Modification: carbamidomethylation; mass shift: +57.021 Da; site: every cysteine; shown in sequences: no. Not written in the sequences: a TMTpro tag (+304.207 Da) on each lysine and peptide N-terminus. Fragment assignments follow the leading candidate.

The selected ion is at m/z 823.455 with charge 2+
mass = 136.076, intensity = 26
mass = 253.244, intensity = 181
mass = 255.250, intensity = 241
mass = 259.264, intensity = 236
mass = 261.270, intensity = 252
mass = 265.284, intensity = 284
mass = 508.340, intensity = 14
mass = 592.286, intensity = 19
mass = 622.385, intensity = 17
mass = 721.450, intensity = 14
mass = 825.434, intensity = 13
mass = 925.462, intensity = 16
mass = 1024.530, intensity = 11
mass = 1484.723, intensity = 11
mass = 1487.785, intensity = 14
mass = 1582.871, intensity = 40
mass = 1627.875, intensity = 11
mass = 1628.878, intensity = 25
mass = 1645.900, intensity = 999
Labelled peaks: 508.340 [y2 +GK], 622.385 [y3 +N], 721.450 [y4 +V], 592.286 [b3 +DGD], 925.462 [b6 +GYI], 1024.530 [b7 +V], 1645.900 [parent], 136.076 [Imm-Y]
Sequence: DGDGYIVNGK
Probability: 90%
Intensity explained: 46%; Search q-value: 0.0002; From protein: Acyl-CoA dehydrogenase family member 11 (Acad11, G3GZH2); Position in protein: 525-534; Species: Cricetulus griseus; Neutral mass: 1644.895 Da; Residues the ladder does not order: D1-D3, G4-I6, G9-K10

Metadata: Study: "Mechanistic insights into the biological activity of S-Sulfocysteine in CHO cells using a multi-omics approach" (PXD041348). The sample originates from Cricetulus griseus. Sample details: run type: fraction series; strain: CHO-K1 GS; material: cells; extract: tryptic peptides, high pH reversed-phase fraction; fraction: fraction 2. The protease here was trypsin. Note that the instrument was timsTOF Pro.